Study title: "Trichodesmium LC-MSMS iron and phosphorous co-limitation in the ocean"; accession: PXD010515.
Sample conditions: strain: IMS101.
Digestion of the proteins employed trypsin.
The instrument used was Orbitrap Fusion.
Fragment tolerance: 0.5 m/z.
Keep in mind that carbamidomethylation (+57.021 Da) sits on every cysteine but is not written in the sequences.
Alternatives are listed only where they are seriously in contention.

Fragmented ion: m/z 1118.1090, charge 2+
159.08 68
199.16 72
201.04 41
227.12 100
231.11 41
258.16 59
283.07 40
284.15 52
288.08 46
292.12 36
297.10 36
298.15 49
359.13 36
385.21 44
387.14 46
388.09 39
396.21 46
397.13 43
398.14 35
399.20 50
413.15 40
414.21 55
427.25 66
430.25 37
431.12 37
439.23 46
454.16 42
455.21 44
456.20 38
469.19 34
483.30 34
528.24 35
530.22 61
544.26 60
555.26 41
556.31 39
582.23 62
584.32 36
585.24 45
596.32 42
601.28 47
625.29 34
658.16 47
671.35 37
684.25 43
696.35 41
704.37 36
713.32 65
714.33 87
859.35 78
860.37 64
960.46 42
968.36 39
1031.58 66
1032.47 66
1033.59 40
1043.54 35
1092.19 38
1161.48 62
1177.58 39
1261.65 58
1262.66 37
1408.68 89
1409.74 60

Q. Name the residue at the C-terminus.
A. Lysine, written K.

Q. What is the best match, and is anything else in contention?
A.
#1 LLAETEGIFTETAGGTTIAVLK [confident, 99%]

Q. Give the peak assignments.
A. y3 (359.13); y4 (430.25); y9 (859.35); y11 (1031.58); y13 (1261.65); y14 (1408.68); b2 (227.12); b3 (298.15); b4 (427.25); b5 (528.24); b7 (714.33); b7-H2O (696.35); a2 (199.16); y13 M+1 (1262.66); y14 M+1 (1409.74)

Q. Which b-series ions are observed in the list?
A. b2, b3, b4, b5 and b7.

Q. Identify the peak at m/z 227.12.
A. The signal at m/z 227.12 corresponds to b2, namely the first 2 residues (LL), charge 1+.

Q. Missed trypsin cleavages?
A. It has none.